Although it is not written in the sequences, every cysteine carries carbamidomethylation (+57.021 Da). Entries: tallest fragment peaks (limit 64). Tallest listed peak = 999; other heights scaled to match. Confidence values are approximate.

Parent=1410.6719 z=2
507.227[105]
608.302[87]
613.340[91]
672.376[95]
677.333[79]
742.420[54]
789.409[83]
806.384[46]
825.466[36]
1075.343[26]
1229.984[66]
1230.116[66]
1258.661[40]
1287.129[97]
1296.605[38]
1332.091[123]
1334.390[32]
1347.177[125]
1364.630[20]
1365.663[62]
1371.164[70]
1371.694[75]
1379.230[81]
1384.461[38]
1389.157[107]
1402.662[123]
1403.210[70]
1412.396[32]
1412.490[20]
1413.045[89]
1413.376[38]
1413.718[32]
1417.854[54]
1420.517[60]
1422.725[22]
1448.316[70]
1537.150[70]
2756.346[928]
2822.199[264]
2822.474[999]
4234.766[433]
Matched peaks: 507.227 is y4+, 613.340 is y6-CH4SO+, 677.333 is y6+, 742.420 is b7+, 806.384 is y7+, 825.466 is b8-H2O+, 1230.116 is y21++, 1371.694 is b12+
Top hit: M(ox)TLPVIATHYLDNTNQWEAVGM(ox)QR (0.90)
PTMs: oxidation on M1 and oxidation on M22
Monoisotopic mass: 2819.3371 Da
Intensity explained: 11%
Bonds covered: 6 of 23
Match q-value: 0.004
Neutral mass: 2819.329 Da
Stretches of unproven order: M1-L3, P4-A7, T8-D12, N13-W17, A19-V20, G21-R24

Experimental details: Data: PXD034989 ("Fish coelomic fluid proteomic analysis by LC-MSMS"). Proteins were cut into peptides with trypsin. Instrument | timsTOF Pro.